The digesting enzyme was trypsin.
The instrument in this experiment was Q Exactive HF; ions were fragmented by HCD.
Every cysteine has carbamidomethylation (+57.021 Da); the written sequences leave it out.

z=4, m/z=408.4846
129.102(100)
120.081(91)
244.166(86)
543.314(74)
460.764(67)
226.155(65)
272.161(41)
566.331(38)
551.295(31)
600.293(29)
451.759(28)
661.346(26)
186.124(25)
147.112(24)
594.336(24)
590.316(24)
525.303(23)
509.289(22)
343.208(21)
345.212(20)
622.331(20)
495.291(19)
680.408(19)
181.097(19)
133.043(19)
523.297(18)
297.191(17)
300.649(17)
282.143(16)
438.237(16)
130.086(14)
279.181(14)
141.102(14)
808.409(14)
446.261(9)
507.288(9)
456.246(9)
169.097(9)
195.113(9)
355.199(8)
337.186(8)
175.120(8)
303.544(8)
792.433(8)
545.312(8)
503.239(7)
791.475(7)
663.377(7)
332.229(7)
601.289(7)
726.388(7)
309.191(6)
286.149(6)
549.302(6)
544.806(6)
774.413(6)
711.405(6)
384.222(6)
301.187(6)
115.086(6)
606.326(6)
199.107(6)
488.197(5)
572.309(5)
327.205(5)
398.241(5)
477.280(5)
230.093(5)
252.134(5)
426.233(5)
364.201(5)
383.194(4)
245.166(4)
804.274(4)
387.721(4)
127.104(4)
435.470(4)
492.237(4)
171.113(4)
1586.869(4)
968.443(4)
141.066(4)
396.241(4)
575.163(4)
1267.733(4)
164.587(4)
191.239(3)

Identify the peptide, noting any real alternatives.
EPAPTAPKKPAPTTPK (99%)

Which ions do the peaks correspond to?
y1 at 147.112 | y2 at 244.166 | y3 at 345.212 | y4 at 446.261 | y5 at 543.314 | y5^2 at 272.161 | y7 at 711.405 | b8 at 792.433 | b9^2 at 460.764 | b10^2 at 509.289 | b11^2 at 544.806 | y1-H2O at 129.102 | y1-NH3 at 130.086 | y2-H2O at 226.155 | y3-H2O at 327.205 | y5-H2O at 525.303 | b8-H2O at 774.413 | b9-H2O^2 at 451.759 | a2 at 199.107 | internal APK at 297.191 | internal TAPK at 398.241 | internal PAPTA at 438.237 | internal PTAPK at 495.291 | b11^2 M+1 at 545.312